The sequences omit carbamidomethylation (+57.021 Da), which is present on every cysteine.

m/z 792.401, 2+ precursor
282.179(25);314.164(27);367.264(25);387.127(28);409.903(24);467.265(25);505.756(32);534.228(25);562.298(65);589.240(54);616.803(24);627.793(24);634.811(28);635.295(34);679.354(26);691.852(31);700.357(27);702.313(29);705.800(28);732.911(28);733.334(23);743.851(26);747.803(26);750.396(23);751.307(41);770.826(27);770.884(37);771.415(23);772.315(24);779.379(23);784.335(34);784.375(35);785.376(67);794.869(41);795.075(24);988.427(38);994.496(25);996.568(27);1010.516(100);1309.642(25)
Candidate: TMLDLPKPPAEDTR (tentative)
Precursor neutral mass: 1582.787 Da
Marked peaks: 785.376 (y7); 1010.516 (y9); 562.298 (y10++)

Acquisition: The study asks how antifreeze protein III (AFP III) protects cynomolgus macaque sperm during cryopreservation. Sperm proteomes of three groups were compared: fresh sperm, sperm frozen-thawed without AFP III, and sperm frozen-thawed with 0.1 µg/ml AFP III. The sample: organism: Macaca fascicularis; material: sperm. Proteins were subjected to digestion with trypsin. The mass spectrometer was timsTOF Pro.